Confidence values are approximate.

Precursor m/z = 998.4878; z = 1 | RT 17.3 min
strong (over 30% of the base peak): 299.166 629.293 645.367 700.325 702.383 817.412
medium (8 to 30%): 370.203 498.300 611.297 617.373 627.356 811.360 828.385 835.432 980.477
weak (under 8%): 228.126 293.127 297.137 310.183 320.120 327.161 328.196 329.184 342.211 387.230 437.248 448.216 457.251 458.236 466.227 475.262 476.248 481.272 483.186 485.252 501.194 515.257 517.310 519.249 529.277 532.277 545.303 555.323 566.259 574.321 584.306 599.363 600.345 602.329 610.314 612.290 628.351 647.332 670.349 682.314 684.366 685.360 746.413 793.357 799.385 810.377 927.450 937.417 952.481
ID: AVQAKFGDY (confidence 0.99)
Chemical formula: C46H67N11O14
Precursor error: -6.4 ppm
Intensity explained: 82%
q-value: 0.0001
Precursor neutral mass: 997.481 Da
Marked peaks: 299.166: b3, 320.120: int. FGD, 328.196: int. QAK, 342.211: a4, 370.203: b4, 448.216: int. KFGD, 475.262: int. QAKF, 481.272: b5-17, 483.186: y4-18, 498.300: b5, 501.194: y4, 617.373: a6, 627.356: b6-18, 628.351: b6-17, 629.293: y5, 645.367: b6, 682.314: y6-18, 684.366: b7-18, 685.360: b7-17, 700.325: y6, 702.383: b7, 810.377: y7-18, 811.360: y7-17, 817.412: b8, 828.385: y7, 927.450: y8, 980.477: parent-18

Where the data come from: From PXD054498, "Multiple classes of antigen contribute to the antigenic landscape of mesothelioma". The biological material was derived from Homo sapiens. Note that the peptides were measured with no protease digestion. Instrument used: Bruker Daltonics timsTOF series.